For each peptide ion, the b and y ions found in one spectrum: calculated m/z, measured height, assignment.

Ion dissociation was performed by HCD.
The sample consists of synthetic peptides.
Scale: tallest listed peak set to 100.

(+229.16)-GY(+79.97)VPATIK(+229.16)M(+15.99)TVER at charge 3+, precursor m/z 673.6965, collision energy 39
175.12 [100] <y1>
287.19 [13] <b1>
304.16 [10] <y2>
403.23 [25] <y3>
504.28 [11] <y4>
504.79 [3] <y6^2>
530.22 [25] <b2>
561.33 [3] <y7^2>
611.85 [4] <y8^2>
629.29 [65] <b3>
647.37 [39] <y9^2>
684.89 [24] <b8^2>
695.90 [8] <y10^2>
758.41 [2] <b9^2>
797.38 [18] <b5>
898.43 [4] <b6>
922.99 [5] <b12^2>
1011.51 [2] <b7>

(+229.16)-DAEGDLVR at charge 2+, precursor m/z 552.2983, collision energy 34
175.12 [56] <y1>
274.19 [3] <y2>
345.20 [17] <b1>
387.27 [74] <y3>
416.23 [6] <b2>
502.30 [1] <y4>
545.28 [18] <b3>
559.32 [16] <y5>
602.30 [4] <b4>
688.36 [3] <y6>
717.33 [100] <b5>
759.40 [24] <y7>
830.41 [45] <b6>
929.48 [18] <b7>

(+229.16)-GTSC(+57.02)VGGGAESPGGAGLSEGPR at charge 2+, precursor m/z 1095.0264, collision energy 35
175.12 [15] <y1>
272.17 [10] <y2>
287.19 [19] <b1>
329.19 [100] <y3>
388.24 [27] <b2>
458.24 [9] <y4>
475.27 [25] <b3>
545.27 [15] <y5>
635.30 [73] <b4>
658.35 [6] <y6>
715.37 [16] <y7>
734.37 [54] <b5>
786.41 [8] <y8>
791.39 [32] <b6>
843.43 [12] <y9>
848.41 [20] <b7>
900.45 [10] <y10>
905.43 [32] <b8>
976.47 [34] <b9>
997.51 [83] <y11>
1084.54 [76] <y12>
1105.51 [70] <b10>
1192.55 [68] <b11>
1213.58 [19] <y13>
1284.62 [14] <y14>
1289.60 [1] <b12>
1341.64 [18] <y15>
1346.62 [7] <b13>
1398.66 [28] <y16>
1403.64 [11] <b14>
1455.68 [93] <y17>
1474.68 [10] <b15>
1531.70 [11] <b16>
1554.75 [25] <y18>
1644.78 [8] <b17>
1714.78 [15] <y19>
1731.82 [5] <b18>
1801.81 [15] <y20>
1860.86 [13] <b19>
1902.86 [6] <y21>
1917.88 [2] <b20>

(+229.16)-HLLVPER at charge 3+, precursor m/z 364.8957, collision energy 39
175.12 [57] <y1>
184.12 [10] <b1^2>
201.11 [8] <y3^2>
240.66 [3] <b2^2>
304.16 [9] <y2>
367.23 [100] <b1>
401.21 [40] <y3>
480.31 [36] <b2>
500.28 [9] <y4>
593.40 [5] <b3>
613.37 [3] <y5>

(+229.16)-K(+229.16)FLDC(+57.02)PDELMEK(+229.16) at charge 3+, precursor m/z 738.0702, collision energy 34
294.22 [4] <b1^2>
367.75 [7] <b2^2>
376.28 [21] <y1>
424.29 [8] <b3^2>
481.81 [100] <b4^2>
505.32 [23] <y2>
545.79 [4] <y7^2>
561.82 [24] <b5^2>
587.43 [4] <b1>
610.35 [2] <b6^2>
625.80 [1] <y8^2>
636.36 [29] <y3>
667.86 [40] <b7^2>
732.38 [51] <b8^2>
734.50 [2] <b2>
749.44 [15] <y4>
788.93 [15] <b9^2>
847.58 [1] <b3>
854.45 [3] <b10^2>
878.49 [10] <y5>
918.97 [2] <b11^2>
962.61 [8] <b4>
993.51 [4] <y6>
1090.57 [9] <y7>
1122.64 [2] <b5>
1250.60 [6] <y8>
1365.62 [1] <y9>

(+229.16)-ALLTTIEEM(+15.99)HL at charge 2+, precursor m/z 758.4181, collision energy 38
269.16 [100] <y2>
301.21 [26] <b1>
414.29 [34] <b2>
416.20 [11] <y3>
527.38 [35] <b3>
545.24 [3] <y4>
628.42 [31] <b4>
674.28 [2] <y5>
692.87 [2] <b10^2>
729.47 [55] <b5>
842.55 [27] <b6>
971.60 [34] <b7>
1100.64 [39] <b8>
1247.68 [6] <b9>

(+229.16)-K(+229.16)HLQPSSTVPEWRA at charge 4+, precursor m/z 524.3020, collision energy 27
322.55 [10] <b4^3>
329.67 [57] <y5^2>
354.90 [1] <b5^3>
362.75 [1] <b2^2>
379.20 [1] <y6^2>
383.91 [11] <b6^3>
412.92 [1] <b7^3>
419.29 [5] <b3^2>
432.24 [18] <y3>
446.60 [3] <b8^3>
483.32 [55] <b4^2>
531.84 [1] <b5^2>
561.28 [11] <y4>
565.29 [1] <y10^2>
575.36 [11] <b6^2>
618.88 [9] <b7^2>
658.33 [100] <y5>
669.40 [47] <b8^2>
718.93 [19] <b9^2>
757.40 [3] <y6>
858.45 [1] <y7>
945.48 [1] <y8>
965.63 [2] <b4>

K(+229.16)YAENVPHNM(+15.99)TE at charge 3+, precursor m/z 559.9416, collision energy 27
148.06 [20] <y1>
249.11 [9] <y2>
296.69 [6] <b3^2>
361.21 [5] <b4^2>
372.65 [6] <y6^2>
418.23 [17] <b5^2>
467.76 [20] <b6^2>
521.33 [66] <b2>
592.37 [49] <b3>
647.25 [4] <y5>
715.36 [16] <b10^2>
721.41 [26] <b4>
744.30 [100] <y6>
765.88 [14] <b11^2>
835.45 [34] <b5>
843.37 [9] <y7>
934.52 [8] <b6>
957.41 [16] <y8>

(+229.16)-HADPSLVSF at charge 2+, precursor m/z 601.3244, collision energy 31
166.09 [24] <y1>
253.12 [40] <y2>
325.68 [11] <b4^2>
352.19 [1] <y3>
367.23 [7] <b1>
369.19 [58] <b5^2>
425.73 [18] <b6^2>
438.27 [8] <b2>
518.78 [4] <b8^2>
553.29 [84] <b3>
650.35 [3] <b4>
737.38 [63] <b5>
850.46 [100] <b6>
949.53 [32] <b7>
1036.56 [2] <b8>

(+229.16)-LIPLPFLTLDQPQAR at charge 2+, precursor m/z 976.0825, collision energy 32
175.12 [3] <y1>
343.25 [56] <b1>
456.34 [100] <b2>
471.27 [5] <y4>
553.39 [3] <b3>
599.33 [48] <y5>
643.35 [5] <y11^2>
666.48 [22] <b4>
714.35 [3] <y6>
748.42 [2] <y13^2>
804.96 [4] <y14^2>
827.44 [2] <y7>
910.60 [2] <b6>
928.48 [4] <y8>
1023.68 [2] <b7>
1041.57 [3] <y9>
1124.73 [1] <b8>
1188.64 [1] <y10>
1237.81 [1] <b9>
1285.69 [25] <y11>
1352.84 [15] <b10>
1398.77 [3] <y12>
1480.90 [3] <b11>
1495.83 [79] <y13>
1608.91 [10] <y14>

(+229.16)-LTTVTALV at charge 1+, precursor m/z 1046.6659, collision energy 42
231.17 [8] <y2>
343.25 [100] <b1>
444.30 [95] <b2>
545.35 [99] <b3>
644.42 [43] <b4>
745.47 [31] <b5>
816.50 [5] <b6>

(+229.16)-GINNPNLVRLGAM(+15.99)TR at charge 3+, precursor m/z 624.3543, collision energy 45
175.12 [87] <y1>
212.10 [32] <y3^2>
276.17 [21] <y2>
287.19 [28] <b1>
400.28 [34] <b2>
514.32 [65] <b3>
551.26 [5] <y5>
604.36 [11] <b9^2>
628.36 [100] <b4>
689.41 [5] <b11^2>
724.93 [6] <b12^2>
725.41 [10] <b5>
839.46 [22] <b6>
952.54 [11] <b7>
1051.61 [4] <b8>